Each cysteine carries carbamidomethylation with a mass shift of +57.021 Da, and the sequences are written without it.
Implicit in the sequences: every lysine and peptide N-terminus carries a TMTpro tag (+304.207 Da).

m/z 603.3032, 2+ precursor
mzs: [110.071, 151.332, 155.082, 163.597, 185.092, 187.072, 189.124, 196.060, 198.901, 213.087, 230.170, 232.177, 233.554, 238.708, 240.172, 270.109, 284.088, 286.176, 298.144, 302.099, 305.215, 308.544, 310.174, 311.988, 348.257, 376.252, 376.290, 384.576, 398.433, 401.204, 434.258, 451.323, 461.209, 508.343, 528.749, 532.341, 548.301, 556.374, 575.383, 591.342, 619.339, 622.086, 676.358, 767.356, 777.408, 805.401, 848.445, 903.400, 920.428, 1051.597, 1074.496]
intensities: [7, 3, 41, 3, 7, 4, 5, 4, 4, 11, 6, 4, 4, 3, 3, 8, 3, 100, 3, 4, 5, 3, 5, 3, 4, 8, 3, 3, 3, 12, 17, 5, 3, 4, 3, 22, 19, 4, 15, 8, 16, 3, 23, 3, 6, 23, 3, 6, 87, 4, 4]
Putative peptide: ENAGEDPGL
Chance of being right: 99%
Formula: C44[13C]7H81N11[15N]2O20 | Error: +1.8 ppm | Bonds covered: 8 of 8 | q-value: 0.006 | Source protein: Dermcidin (DCD, P81605) | Protein positions: 43-51 | Precursor neutral mass: 1204.592 Da | Peptide ends: one end was not made by the enzyme | Stretches of unproven order: none
Fragment ions:
286.176: y(3)+
920.428: b(6)+
155.082: int. PG
805.401: b(5)+
676.358: b(4)+
548.301: b(2)+
434.258: b(1)+
619.339: b(3)+
401.204: y(4)+
213.087: int. DP
270.109: int. DPG
591.342: a(3)+
185.092: int. DP-CO
777.408: a(5)+
903.400: b(6)-NH3+
305.215: intact tag
189.124: y(2)+
187.072: int. GE
302.099: int. GED
1074.496: b(8)+
284.088: int. GED-H2O

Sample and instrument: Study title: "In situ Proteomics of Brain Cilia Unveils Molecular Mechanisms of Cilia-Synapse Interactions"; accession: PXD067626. This one is from Mus musculus. Sample details: extract: streptavidin-enriched biotinylated proteins; fraction: fraction 1. Protein cleavage by trypsin. Fragmentation = HCD.